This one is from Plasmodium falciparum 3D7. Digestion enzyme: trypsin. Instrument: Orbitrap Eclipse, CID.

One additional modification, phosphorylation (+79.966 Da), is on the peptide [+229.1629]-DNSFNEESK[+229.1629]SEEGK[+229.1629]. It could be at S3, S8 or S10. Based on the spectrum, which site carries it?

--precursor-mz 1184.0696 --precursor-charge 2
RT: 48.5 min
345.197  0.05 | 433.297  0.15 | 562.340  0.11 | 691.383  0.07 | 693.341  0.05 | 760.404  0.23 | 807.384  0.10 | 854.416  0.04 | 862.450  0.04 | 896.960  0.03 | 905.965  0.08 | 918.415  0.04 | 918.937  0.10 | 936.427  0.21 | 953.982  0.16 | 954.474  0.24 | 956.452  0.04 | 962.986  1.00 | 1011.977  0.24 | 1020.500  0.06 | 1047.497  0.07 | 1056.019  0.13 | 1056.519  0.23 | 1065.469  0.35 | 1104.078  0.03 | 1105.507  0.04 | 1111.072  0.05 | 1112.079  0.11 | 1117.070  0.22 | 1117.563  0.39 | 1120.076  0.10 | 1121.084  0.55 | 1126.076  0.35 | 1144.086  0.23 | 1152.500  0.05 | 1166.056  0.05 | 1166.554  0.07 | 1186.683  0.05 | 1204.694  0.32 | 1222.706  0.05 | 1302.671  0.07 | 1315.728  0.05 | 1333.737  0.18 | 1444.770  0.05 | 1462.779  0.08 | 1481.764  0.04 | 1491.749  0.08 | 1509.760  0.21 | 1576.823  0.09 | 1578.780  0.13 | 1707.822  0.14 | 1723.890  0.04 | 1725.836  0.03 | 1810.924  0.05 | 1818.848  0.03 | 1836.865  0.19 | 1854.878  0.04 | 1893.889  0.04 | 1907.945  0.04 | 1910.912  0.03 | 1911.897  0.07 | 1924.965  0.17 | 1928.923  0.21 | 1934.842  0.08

The site is S10: [+229.1629]-DNSFNEESK[+229.1629]S[+79.9663]EEGK[+229.1629]. Putting the modification on S10 matches b8 at 1152.500 and b9 at 1509.760; putting it on S8 does not. On the basis of b6 at 936.427, b7 at 1065.469 and b9 at 1509.760, the site that fits is S10, not S3.

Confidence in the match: 99%
Fragment matches: b1 = 345.20 | y2 = 433.30 | y3 = 562.34 | y4 = 691.38 | b4 = 693.34 | y5-H3PO4 = 760.40 | b5 = 807.38 | b11-H3PO4++ = 854.42 | y11-H3PO4++ = 862.45 | y12-H3PO4++ = 905.97 | b6-H2O = 918.42 | b12-H3PO4++ = 918.94 | b6 = 936.43 | y13-H3PO4++ = 962.99 | y13++ = 1011.98 | b7 = 1065.47 | b8 = 1152.50 | y7-H3PO4 = 1204.69 | y7 = 1302.67 | y8-H3PO4 = 1333.74 | y9-H3PO4 = 1462.78 | a9 = 1481.76 | b9-H2O = 1491.75 | b9 = 1509.76 | y10-H3PO4 = 1576.82 | b10-H3PO4 = 1578.78 | b11-H3PO4 = 1707.82 | y11-H3PO4 = 1723.89 | y12-H3PO4 = 1810.92 | b12-H3PO4 = 1836.87 | b13-H3PO4 = 1893.89 | y13-H3PO4 = 1924.97 | b12 = 1934.84